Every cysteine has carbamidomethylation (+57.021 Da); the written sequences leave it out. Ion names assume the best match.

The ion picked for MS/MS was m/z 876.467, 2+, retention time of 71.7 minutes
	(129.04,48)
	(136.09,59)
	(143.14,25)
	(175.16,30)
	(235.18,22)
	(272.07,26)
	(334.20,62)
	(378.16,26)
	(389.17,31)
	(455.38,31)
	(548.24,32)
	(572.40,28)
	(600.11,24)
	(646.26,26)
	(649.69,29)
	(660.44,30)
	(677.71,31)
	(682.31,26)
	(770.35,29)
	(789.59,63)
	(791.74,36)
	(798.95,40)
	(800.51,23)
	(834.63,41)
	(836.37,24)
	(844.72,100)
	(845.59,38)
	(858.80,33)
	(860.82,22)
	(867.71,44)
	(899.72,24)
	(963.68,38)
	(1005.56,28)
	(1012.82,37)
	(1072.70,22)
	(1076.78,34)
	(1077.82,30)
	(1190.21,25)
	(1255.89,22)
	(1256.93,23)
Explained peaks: 136.09 imm Y | 143.14 a2 | 334.20 b3 | 389.17 y3 | 548.24 b5 | 660.44 y11++ | 789.59 b7 | 791.74 y13++ | 834.63 y7 | 867.71 precursor-H2O++ | 963.68 y8 | 1076.78 y9
Peptide matches:
#1 GIYVDKLEAM[+15.9949]VQELK (99%)
Modified residues: oxidation on M10
Formula: C78H130N18O25S
Theoretical neutral mass: 1750.9175 Da

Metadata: Sample: Toxoplasma gondii. The sample was digested using trypsin. Tandem mass spectra were obtained on Orbitrap Eclipse. MS2 resolution: low (0.5 m/z tolerance).